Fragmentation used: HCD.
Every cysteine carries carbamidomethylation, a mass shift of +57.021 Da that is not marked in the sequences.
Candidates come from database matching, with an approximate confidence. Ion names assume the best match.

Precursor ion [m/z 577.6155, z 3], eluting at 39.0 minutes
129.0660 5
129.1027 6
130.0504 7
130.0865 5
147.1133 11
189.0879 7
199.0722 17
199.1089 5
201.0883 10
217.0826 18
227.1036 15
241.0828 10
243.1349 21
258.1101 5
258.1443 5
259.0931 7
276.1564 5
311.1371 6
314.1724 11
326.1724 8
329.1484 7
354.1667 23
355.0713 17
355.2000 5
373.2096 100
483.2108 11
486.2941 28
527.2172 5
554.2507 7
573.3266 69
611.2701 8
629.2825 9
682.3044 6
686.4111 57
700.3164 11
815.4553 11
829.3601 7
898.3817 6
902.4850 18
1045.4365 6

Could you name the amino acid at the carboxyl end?
K (lysine).

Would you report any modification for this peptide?
Nope.

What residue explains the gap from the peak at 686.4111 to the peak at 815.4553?
With a residue mass of 129.0426, glutamate (E) matches the gap of 129.0442.

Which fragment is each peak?
ion	m/z
y1+	147.1133
y2+	276.1564
y3+	373.2096
y4+	486.2941
y5+	573.3266
y6+	686.4111
y7+	815.4553
y8+	902.4850
b2+	259.0931
b6+	629.2825
b7+	700.3164
b8+	829.3601
b10+	1045.4365
y1-H2O+	129.1027
y1-NH3+	130.0865
y2-H2O+	258.1443
y3-H2O+	355.2000
b2-H2O+	241.0828
b3-H2O+	354.1667
b4-H2O+	483.2108
b5-H2O+	554.2507
b6-H2O+	611.2701
b7-H2O+	682.3044
b9-H2O+	898.3817
int. AG	129.0660
int. ES-CO	189.0879
int. ES-H2O	199.0722
int. PE-CO	199.1089
int. EA	201.0883
int. ES	217.0826
int. PE	227.1036
int. EL	243.1349
int. EAG	258.1101
int. LEA	314.1724
int. EAGA	329.1484

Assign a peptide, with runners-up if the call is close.
#1 EELEAGAESELSLPEK, 99%

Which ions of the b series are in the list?
b2, b6, b7, b8 and b10.

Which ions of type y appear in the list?
y1, y2, y3, y4, y5, y6, y7 and y8.

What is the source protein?
Phosphatidate phosphatase LPIN3 (LPIN3, Q9BQK8), residues 164 to 179.